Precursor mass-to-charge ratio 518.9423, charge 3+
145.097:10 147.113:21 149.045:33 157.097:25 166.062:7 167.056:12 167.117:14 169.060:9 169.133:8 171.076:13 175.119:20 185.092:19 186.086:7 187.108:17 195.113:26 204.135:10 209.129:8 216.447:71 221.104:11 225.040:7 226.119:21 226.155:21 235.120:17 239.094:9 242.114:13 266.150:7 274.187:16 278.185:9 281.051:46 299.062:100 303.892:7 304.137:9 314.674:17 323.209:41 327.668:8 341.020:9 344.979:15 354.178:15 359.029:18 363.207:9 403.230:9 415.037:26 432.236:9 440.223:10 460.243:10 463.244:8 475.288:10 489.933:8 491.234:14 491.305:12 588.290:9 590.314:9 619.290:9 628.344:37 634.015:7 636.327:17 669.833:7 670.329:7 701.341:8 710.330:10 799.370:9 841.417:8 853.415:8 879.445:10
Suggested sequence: SPVKEEEKPQEVR
Match probability: 99%
PTMs: none
Formula: C66H111N19O24
Intensity explained: 19%
Bond coverage: 10 of 12
Protein: Neurofilament heavy polypeptide (NEFH, A0AAA9TL86)
Location: 870-882
Measured neutral mass: 1553.805 Da
Residues the ladder does not order: K4-E6
Peak identities:
m/z 175.119: y_1
m/z 274.187: y_2
m/z 403.230: y_3
m/z 266.150: y_4^2
m/z 628.344: y_5
m/z 314.674: y_5^2
m/z 636.327: y_10^2
m/z 489.933: y_12^3
m/z 185.092: b_2
m/z 670.329: b_6
m/z 799.370: b_7
m/z 157.097: a_2

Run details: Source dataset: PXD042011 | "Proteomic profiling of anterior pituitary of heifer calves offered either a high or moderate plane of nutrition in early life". The analysed material came from Bos taurus. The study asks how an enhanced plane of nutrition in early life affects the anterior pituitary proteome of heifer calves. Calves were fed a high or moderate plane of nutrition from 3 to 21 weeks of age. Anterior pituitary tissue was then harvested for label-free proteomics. Recorded for this sample: material: anterior pituitary; treatment: high plane of nutrition; time: 21 weeks of age. Enzyme: trypsin. MS2 spectra: HCD, acquired on Q Exactive HF.